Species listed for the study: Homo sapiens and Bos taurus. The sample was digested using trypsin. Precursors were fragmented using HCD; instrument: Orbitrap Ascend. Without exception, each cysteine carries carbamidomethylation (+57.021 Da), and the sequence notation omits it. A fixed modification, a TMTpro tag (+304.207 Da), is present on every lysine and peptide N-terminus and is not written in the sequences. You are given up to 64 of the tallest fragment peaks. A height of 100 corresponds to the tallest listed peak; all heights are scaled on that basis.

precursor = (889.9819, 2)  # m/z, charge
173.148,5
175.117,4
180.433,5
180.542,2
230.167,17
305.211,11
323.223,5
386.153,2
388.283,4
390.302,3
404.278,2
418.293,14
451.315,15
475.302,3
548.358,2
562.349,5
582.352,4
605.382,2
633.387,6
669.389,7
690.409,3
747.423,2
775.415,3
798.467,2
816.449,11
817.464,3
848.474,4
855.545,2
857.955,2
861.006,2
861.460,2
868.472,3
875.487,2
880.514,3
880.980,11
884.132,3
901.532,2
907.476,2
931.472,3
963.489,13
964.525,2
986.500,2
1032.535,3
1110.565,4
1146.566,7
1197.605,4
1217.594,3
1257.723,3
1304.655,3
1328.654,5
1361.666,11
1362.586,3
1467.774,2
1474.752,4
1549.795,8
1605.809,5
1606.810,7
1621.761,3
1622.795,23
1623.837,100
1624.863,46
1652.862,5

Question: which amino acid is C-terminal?
Lysine (K)

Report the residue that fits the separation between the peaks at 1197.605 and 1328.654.
The gap amounts to 131.049; the matching residue is methionine (M) at residue mass 131.040.

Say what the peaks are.
451.315: y1
582.352: y2
669.389: y3
816.449: y4
931.472: y5
1032.535: y6
1146.566: y8
1217.594: y9
1304.655: y10
1361.666: y11
418.293: b1
562.349: b3
633.387: b4
690.409: b5
747.423: b6
848.474: b7
963.489: b8
1110.565: b9
1197.605: b10
1328.654: b11
390.302: a1
880.980: p-H2O++
305.211: whole tag

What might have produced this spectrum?
1) LGSAGGTDFSMK - 99%

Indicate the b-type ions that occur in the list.
b1, b3, b4, b5, b6, b7, b8, b9, b10 and b11.

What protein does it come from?
Protein unc-45 homolog A (UNC45A, Q9H3U1, Homo sapiens), residues 505 to 516; the same sequence is also encoded elsewhere (other genes: 1).